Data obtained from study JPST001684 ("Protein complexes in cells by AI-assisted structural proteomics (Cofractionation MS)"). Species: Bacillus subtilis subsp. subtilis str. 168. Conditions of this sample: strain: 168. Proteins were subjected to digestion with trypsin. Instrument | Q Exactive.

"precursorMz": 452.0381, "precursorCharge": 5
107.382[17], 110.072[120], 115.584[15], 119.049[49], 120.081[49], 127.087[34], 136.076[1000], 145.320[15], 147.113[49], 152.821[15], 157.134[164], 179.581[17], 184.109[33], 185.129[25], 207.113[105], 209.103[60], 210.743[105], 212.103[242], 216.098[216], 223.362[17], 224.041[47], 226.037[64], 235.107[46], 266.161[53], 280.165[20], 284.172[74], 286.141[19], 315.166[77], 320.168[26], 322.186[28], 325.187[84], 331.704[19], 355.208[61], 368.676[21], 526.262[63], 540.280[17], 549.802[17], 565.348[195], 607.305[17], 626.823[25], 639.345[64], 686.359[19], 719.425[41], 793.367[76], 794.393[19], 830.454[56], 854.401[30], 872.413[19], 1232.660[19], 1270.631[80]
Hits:
* TNVPNIYAIGDIIEGPPLAHK with an aluminium ion in place of three protons (+23.958 Da) (unlocalised)	probable
From protein: Dihydrolipoyl dehydrogenase (pdhD, P21880)
Position in protein: 305-325
Protein's organism: Bacillus subtilis
Measured neutral mass: 2255.154 Da
Fragment annotation: 136.076: imm. Y; 212.103: int. PN; 216.098: b2; 565.348: y5; 157.134: int. AI-CO; 110.072: imm. H; 207.113: int. YA-CO; 325.187: int. PNI; 1270.631: y12; 315.166: b3; 284.172: y2; 639.345: b6; 526.262: b5; 355.208: y3; 209.103: int. AH; 266.161: y2-H2O; 147.113: y1; 235.107: int. YA; 719.425: y7; 184.109: int. PN-CO; 854.401: y8-H2O; 322.186: int. LAH; 185.129: int. AI; 626.823: y12-H2O(2+); 331.704: y6(2+); 286.141: int. IGD; 872.413: y8; 549.802: y10(2+); 607.305: y11(2+)